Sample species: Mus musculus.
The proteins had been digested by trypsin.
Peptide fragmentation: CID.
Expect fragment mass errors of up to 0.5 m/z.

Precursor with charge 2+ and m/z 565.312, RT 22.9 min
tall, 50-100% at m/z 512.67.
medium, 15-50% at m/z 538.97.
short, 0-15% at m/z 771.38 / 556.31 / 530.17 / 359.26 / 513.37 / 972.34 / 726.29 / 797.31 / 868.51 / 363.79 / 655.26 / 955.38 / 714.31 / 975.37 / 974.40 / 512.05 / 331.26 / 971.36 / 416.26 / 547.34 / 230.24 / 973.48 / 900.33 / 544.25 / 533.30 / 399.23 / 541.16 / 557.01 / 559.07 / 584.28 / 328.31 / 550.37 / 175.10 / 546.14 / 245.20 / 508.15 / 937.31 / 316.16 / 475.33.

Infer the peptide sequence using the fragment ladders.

For precursor m/z 565.312 and charge 2+: neutral mass 1128.609 Da.

y ladder, read from the C-terminal end, beginning with water plus a proton (19.018):
y1 175.10: +156.08 = R
y? 714.31: +539.21 = a gap (residues unknown)
y? 771.38: +57.07 = G
End of the y ladder to MH+: 358.24 = E with the terminal +229.16

In the b series, reading runs from the N-terminus and begins at a proton (1.007):
b1 359.26: +358.25 = E with the terminal +229.16
b2 416.26: +57.00 = G
b3 513.37: +97.11 = P
b4 584.28: +70.91 = A
b5 655.26: +70.98 = A
b6 726.29: +71.03 = A
b7 797.31: +71.02 = A
b8 868.51: +71.20 = A
b9 955.38: +86.87 = S
Step from the final b ion to the whole peptide (MH+ - H2O): 156.23 = R

The peptide that matches is (tmt)-EGPAAAAASR, with a calculated mass of 1128.609 Da.

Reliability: almost certain
Peaks accounted for: 175.10 [y1], 331.26 [a1], 359.26 [b1], 416.26 [b2], 513.37 [b3], 584.28 [b4], 655.26 [b5], 714.31 [y8], 726.29 [b6], 771.38 [y9], 797.31 [b7], 868.51 [b8], 955.38 [b9]